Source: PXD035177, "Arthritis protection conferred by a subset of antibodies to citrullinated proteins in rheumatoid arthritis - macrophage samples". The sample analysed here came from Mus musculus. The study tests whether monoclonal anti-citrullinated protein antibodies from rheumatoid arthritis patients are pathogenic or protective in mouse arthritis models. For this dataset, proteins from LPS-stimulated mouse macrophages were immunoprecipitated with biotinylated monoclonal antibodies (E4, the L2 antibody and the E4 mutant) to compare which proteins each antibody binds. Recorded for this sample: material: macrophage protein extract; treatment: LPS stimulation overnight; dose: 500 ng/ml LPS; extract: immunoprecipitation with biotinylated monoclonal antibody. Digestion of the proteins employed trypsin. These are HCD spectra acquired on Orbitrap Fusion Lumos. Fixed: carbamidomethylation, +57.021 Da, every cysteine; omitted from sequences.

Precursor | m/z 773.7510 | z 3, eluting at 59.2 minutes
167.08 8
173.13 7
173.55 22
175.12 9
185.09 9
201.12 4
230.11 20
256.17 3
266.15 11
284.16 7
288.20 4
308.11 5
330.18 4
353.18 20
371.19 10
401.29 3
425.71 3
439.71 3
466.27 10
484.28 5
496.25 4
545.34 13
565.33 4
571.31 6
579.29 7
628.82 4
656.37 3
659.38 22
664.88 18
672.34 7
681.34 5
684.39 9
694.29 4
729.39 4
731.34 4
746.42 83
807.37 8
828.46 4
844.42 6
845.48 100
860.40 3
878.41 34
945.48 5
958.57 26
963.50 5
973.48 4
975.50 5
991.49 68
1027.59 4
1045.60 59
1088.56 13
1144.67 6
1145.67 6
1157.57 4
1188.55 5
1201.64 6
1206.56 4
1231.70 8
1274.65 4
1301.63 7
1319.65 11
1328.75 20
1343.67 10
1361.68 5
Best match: FCKEELALPSVSIVSNGSLIR
Match probability: 99%
Also possible: n/a
Modifications: only the fixed ones
Mass error: +0.3 ppm
Intensity explained: 79%
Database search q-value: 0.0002
Species: Mus musculus
Observed mass: 2318.231 Da
Residues whose order the peaks leave open: F1-C2, K3-E5, G17-S18
Peak labels:
int PS-18: 167.08
int SI-28: 173.13
y1: 175.12
int PS: 185.09
int SI: 201.12
int PSV-18: 266.15
int PSV: 284.16
y2: 288.20
b2: 308.11
int PSVS: 371.19
y3: 401.29
b7(2+): 439.71
int PSVSI: 484.28
b8(2+): 496.25
y5: 545.34
b10-18(2+): 579.29
b11-18(2+): 628.82
y13-17(2+): 656.37
y6: 659.38
y13(2+): 664.88
b12-18(2+): 672.34
b12(2+): 681.34
b5: 694.29
y7-17: 729.39
y7: 746.42
b6: 807.37
y8-17: 828.46
y8: 845.48
b7-18: 860.40
b7: 878.41
y9: 958.57
a8: 963.50
b8-18: 973.48
b8: 991.49
y10-18: 1027.59
y10: 1045.60
y11: 1144.67
y11 iso1: 1145.67
b10-18: 1157.57
y12: 1231.70
b11: 1274.65
y13: 1328.75
b12-18: 1343.67
b12: 1361.68